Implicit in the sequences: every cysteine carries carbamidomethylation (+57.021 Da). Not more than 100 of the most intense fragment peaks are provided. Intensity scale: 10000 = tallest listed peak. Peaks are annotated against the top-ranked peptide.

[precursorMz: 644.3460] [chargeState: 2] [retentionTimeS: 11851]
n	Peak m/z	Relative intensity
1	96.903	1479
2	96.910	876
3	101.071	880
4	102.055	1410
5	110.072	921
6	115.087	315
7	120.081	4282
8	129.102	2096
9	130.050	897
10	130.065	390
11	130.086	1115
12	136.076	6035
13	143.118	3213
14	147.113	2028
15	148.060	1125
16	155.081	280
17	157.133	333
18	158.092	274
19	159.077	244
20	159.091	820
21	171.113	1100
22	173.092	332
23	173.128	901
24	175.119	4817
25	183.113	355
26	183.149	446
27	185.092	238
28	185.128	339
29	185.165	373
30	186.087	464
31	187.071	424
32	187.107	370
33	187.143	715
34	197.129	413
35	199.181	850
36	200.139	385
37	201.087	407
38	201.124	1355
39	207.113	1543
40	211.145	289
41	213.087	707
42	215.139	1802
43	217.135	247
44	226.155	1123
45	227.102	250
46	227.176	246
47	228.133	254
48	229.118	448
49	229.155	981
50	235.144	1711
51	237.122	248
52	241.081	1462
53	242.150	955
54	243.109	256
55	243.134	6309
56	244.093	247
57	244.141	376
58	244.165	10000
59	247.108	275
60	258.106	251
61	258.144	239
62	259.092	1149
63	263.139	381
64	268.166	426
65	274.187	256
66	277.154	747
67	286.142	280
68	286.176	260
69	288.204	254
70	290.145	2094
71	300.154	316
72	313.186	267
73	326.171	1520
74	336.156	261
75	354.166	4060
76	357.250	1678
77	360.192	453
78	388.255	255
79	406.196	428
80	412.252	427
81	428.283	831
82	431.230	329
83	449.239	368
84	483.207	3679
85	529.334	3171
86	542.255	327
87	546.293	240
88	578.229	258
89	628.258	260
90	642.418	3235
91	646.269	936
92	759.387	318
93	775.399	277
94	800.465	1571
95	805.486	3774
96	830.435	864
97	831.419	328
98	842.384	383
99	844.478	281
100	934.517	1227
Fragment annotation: 147.113 y1 +K | 244.165 y2 +P | 357.250 y3 +L | 428.283 y4 +A | 529.334 y5 +T | 642.418 y6 +L | 805.486 y7 +Y | 934.517 y8 +E | 241.081 b2 +(-17.03)-QE | 354.166 b3 +L | 483.207 b4 +E | 646.269 b5 +Y | 129.102 y1-H2O | 130.086 y1-NH3 | 226.155 y2-H2O | 336.156 b3-H2O | 628.258 b5-H2O | 213.087 a2 | 326.171 a3 | 155.081 TA-H2O internal | 157.133 AL-CO internal | 173.092 TA internal | 183.149 LP-CO internal | 185.128 AL internal | 187.143 LT-CO internal | 197.129 LT-H2O internal | 211.145 LP internal | 215.139 LT internal | 243.134 EL internal | 268.166 LTA-H2O internal | 277.154 YL internal | 286.176 LTA internal | 406.196 LEY internal | 449.239 YLTA internal | 101.071 Imm-Q | 102.055 Imm-E | 136.076 Imm-Y
Rank 1: (-17.03)-QELEYLTALPK
Estimated confidence: 99%
PTMs: cyclisation to pyroglutamate on the N-terminus
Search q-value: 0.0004

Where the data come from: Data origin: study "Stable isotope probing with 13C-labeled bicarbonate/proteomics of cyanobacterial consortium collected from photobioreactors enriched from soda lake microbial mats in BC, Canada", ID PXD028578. Biological source: Phormidium sp. OSCR. Sample conditions: material: cell pellet; treatment: 13C-bicarbonate (2% 13C); setting: stirred photobioreactor, 16:8 h light:dark. Protease used: trypsin. Acquisition: HCD on Q Exactive.